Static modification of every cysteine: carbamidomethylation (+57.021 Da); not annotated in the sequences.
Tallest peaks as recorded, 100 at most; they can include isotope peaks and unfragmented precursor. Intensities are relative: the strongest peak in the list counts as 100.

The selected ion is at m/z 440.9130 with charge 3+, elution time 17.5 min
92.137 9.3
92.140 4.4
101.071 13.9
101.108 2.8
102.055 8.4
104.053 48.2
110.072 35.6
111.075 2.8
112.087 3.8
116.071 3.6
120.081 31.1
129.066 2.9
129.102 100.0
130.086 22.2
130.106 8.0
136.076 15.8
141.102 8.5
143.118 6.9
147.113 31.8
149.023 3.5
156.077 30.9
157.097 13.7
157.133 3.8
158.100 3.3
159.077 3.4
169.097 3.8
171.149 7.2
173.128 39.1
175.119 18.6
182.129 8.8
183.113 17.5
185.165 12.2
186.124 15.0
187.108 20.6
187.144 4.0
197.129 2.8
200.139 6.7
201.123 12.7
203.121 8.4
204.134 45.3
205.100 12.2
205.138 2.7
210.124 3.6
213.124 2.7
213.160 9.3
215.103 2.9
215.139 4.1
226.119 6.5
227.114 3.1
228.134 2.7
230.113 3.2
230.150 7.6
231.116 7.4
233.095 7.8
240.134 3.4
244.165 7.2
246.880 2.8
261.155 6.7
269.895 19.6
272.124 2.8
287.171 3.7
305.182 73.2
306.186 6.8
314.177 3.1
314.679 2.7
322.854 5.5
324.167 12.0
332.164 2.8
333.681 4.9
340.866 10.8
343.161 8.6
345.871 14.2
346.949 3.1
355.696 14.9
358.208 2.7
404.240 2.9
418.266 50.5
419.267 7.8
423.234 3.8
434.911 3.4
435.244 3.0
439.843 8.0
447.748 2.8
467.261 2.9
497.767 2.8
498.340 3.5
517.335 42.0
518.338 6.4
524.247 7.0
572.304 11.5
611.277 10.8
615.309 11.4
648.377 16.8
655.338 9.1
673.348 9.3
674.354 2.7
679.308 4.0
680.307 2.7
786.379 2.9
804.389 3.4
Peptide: TKDVGATMVITGK [very strong, 99%]
Modifications: none; Molecular formula: C56H101N15O19S; Explained intensity: 51%; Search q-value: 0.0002; Protein's organism: Roseburia intestinalis; Precursor neutral mass: 1319.717 Da; Order taken from the database: T1-K2, D3-A6
Fragment annotation:
* 101.108 = immonium K
* 104.053 = immonium M
* 129.102 = y1-H2O
* 130.086 = y1-NH3
* 130.106 = y1-H2O+i
* 147.113 = y1
* 186.124 = y2-H2O
* 187.108 = y2-NH3
* 201.123 = y4-NH3^2
* 204.134 = y2
* 205.138 = y2+i
* 213.124 = b2-NH3
* 228.134 = internal-VGA
* 230.113 = internal-GAT
* 230.150 = b2
* 272.124 = internal-DVG
* 287.171 = y3-H2O
* 305.182 = y3
* 306.186 = y3+i
* 332.164 = internal-TMV
* 343.161 = internal-DVGA
* 418.266 = y4
* 419.267 = y4+i
* 434.911 = prec-H2O^3
* 435.244 = prec-H2O^3+i
* 517.335 = y5
* 518.338 = y5+i
* 572.304 = b6
* 648.377 = y6
* 655.338 = b7-H2O
* 673.348 = b7
* 674.354 = b7+i
* 786.379 = b8-H2O
* 804.389 = b8

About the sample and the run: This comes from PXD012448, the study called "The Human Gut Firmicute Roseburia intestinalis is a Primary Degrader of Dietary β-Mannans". The material is from Roseburia intestinalis L1-82. The digest was prepared with trypsin. Acquisition: HCD on Q Exactive.